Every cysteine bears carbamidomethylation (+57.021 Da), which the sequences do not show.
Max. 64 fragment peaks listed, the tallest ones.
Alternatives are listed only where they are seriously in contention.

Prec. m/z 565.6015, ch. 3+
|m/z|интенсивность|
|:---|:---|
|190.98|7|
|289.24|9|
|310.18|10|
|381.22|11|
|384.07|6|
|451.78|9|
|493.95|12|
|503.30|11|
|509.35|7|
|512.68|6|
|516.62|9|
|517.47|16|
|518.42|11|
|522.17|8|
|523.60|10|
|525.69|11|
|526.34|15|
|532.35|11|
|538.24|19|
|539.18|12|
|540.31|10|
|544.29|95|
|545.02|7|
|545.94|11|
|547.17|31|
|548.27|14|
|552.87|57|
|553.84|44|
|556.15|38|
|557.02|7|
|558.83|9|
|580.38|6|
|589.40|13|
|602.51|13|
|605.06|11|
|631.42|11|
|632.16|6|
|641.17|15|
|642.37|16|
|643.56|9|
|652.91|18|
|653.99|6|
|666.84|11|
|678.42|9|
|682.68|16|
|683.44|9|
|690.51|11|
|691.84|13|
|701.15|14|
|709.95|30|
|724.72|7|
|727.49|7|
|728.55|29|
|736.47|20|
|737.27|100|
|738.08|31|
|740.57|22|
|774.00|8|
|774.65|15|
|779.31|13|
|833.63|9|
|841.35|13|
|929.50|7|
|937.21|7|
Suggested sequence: M[Oxidation]ENTLRDETAIEEK
Assignment confidence: near certain, 99%
Modified residues: oxidation on M1
Elemental formula: C68H115N19O29S
Theoretical neutral mass: 1693.7829 Da
Matched intensity: 14%
Measured neutral mass: 1693.783 Da
Residues the ladder does not order: M1-E2, D7-E8, T9-K14
What each peak is: 381.22 b6 2+, 503.30 b8 2+, 545.94 y9 2+, 580.38 b10-H2O 2+, 589.40 y5 or b10 2+, 602.51 y10 2+, 605.06 b5, 652.91 y11 2+, 690.51 y6, 709.95 y12 2+, 774.65 y13 2+ or b13 2+

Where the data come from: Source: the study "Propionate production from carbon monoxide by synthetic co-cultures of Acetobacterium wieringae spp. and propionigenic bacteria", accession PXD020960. Species listed for the study: Acetobacterium wieringae and Anaerotignum neopropionicum DSM 3847. Cell pellets lysed in SDS buffer with sonication; 60 µg protein run shortly on SDS-PAGE, lane cut into four slices, reduced, alkylated, in-gel trypsin digested, C18 cleanup; nanoLC C18 reversed phase, LTQ-Orbitrap XL positive mode, data-dependent CID MS/MS, label-free quantitation. Conditions of this sample: strain: Acetobacterium wieringae strain JM + Anaerotignum neopropionicum DSM 3847; material: cell pellet; treatment: carbon monoxide with 20 mM acetate; medium: basal medium with 1 mM formate, 0.1 g/L yeast extract, 20 mM acetate, CO/N2/CO2 (50:30:20) headspace; time: day 15; extract: SDS lysate, in-gel trypsin digest; fraction: gel slice 3. Enzyme: trypsin. Ion dissociation was performed by CID. Low-resolution MS/MS; allow 0.5 m/z on fragment masses.